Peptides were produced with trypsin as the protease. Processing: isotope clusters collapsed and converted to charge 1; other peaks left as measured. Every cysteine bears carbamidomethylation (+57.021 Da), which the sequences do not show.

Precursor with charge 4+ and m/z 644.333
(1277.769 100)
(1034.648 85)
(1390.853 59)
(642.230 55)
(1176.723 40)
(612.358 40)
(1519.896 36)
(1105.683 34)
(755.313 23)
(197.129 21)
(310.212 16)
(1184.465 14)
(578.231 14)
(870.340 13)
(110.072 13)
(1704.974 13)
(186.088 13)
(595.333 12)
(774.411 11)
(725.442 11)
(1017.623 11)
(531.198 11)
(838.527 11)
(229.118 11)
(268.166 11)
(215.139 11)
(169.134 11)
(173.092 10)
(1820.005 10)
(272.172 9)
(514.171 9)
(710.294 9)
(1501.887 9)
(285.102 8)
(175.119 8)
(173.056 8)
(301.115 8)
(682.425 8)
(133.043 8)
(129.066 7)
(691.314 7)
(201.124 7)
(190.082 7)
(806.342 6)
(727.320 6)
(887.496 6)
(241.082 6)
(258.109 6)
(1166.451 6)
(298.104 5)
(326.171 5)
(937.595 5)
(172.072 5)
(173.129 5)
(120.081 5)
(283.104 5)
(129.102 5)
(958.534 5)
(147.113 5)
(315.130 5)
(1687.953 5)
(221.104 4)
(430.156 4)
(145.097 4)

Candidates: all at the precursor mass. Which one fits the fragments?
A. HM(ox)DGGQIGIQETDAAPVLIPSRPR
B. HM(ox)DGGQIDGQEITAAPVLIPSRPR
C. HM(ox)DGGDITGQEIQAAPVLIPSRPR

Final answer: B, HM(ox)DGGQIDGQEITAAPVLIPSRPR. Matches among the b and y ions: 14 for A, 20 for B and 11 for C.

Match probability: 0.99
Fragment annotation: y1 = 175.119, y2 = 272.172, y5 = 612.358, y6 = 725.442, y7 = 838.527, y8 = 937.595, y9 = 1034.648, y10 = 1105.683, y11 = 1176.723, y12 = 1277.769, y13 = 1390.853, y14 = 1519.896, y16 = 1704.974, y17 = 1820.005, b2 = 285.102, b5 = 514.171, b6 = 642.230, b7 = 755.313, b8 = 870.340, b11 = 1184.465, y5-NH3 = 595.333, y9-NH3 = 1017.623, y14-H2O = 1501.887, y16-NH3 = 1687.953, y18-NH3++ = 958.534, b2-CH4SO = 221.104, b6-CH4SO = 578.231, b7-CH4SO = 691.314, b8-CH4SO = 806.342, b11-H2O = 1166.451, a7 = 727.320, int TA-CO = 145.097, int PV-CO = 169.134, int DG = 173.056, int TA = 173.092, int GQ = 186.088, int PV = 197.129, int ID-CO = 201.124, int IT = 215.139, int ID = 229.118, int QE = 258.109, int APV = 268.166, int DGQ = 301.115, int PVL = 310.212, int GQE = 315.130, int DGQE = 430.156, Imm-H = 110.072